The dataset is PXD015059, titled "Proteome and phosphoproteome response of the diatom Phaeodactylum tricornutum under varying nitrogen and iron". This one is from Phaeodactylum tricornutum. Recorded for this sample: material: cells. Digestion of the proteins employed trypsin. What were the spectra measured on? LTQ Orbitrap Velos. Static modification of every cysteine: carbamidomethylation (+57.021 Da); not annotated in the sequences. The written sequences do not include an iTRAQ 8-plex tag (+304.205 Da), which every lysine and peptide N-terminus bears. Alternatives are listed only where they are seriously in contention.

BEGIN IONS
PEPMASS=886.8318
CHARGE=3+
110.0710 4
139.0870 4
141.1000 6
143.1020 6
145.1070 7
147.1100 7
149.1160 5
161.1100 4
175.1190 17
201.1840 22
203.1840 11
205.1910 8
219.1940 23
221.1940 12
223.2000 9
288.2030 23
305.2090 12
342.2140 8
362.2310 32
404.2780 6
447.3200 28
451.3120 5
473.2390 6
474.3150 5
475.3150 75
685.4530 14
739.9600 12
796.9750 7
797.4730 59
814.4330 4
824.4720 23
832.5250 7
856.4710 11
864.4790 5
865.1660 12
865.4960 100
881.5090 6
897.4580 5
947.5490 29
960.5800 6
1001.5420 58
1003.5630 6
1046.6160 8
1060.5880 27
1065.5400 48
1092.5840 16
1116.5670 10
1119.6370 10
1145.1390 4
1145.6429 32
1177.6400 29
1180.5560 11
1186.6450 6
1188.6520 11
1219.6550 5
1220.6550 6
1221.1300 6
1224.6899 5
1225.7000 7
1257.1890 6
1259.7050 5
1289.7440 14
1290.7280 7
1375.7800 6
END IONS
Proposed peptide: GLPLFDVKDPASVM(ox)FELR (prob. 99%)
Intensity explained: 68%; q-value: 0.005; Protein's organism: Phaeodactylum tricornutum; Measured neutral mass: 2657.474 Da
Marked peaks: 865.4960 prec-64^3, 475.3150 b2, 797.4730 b9^2, 1001.5420 y9-64, 1065.5400 y9, 362.2310 b1, 947.5490 b6, 1177.6400 b16-17^2, 447.3200 a2, 1060.5880 y16-64^2, 824.4720 y12-64^2, 288.2030 y2, 175.1190 y1, 1092.5840 y16^2, 685.4530 b4, 305.2090 tag ion, 739.9600 b8^2, 856.4710 y12^2, 1180.5560 y10, 1116.5670 y10-64, 1046.6160 b7, 832.5250 b5, 473.2390 int PLFD, 881.5090 b11^2, 897.4580 y7